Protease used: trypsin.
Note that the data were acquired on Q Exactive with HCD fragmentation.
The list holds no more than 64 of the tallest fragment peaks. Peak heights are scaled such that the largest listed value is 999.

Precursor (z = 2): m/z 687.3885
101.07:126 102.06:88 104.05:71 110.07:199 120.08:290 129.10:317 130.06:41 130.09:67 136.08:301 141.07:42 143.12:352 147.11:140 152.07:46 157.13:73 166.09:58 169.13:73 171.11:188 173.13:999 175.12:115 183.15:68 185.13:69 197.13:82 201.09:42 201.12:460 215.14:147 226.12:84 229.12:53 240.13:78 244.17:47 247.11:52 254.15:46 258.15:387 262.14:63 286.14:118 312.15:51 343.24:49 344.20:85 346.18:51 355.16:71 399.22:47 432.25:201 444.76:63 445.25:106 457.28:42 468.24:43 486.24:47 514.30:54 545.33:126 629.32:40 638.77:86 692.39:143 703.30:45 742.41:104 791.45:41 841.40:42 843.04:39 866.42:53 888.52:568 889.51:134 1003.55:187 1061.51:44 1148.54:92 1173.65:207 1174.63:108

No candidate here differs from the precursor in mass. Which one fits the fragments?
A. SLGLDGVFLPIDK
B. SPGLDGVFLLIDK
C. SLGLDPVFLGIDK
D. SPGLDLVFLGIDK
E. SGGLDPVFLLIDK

C = SLGLDPVFLGIDK. b and y ions with a match: 8 for A, 2 for B, 11 for C, 5 for D and 2 for E.

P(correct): 99%
Fragment ions:
| m/z | ion |
|---|---|
| 120.08 | immonium F |
| 129.10 | y1-H2O |
| 130.09 | y1-NH3 |
| 143.12 | internal LG-CO |
| 147.11 | y1 |
| 169.13 | internal PV-CO |
| 171.11 | internal LG |
| 173.13 | a2 |
| 197.13 | internal PV |
| 201.12 | b2 |
| 229.12 | internal LD |
| 240.13 | b3-H2O |
| 258.15 | b3 |
| 262.14 | y2 |
| 286.14 | internal GLD |
| 312.15 | internal DPV |
| 344.20 | internal PVF |
| 432.25 | y4 |
| 444.76 | y8++ |
| 457.28 | internal PVFL |
| 468.24 | b5-H2O |
| 514.30 | internal PVFLG |
| 545.33 | y5 |
| 692.39 | y6 |
| 888.52 | y8 |
| 1003.55 | y9 |
| 1173.65 | y11 |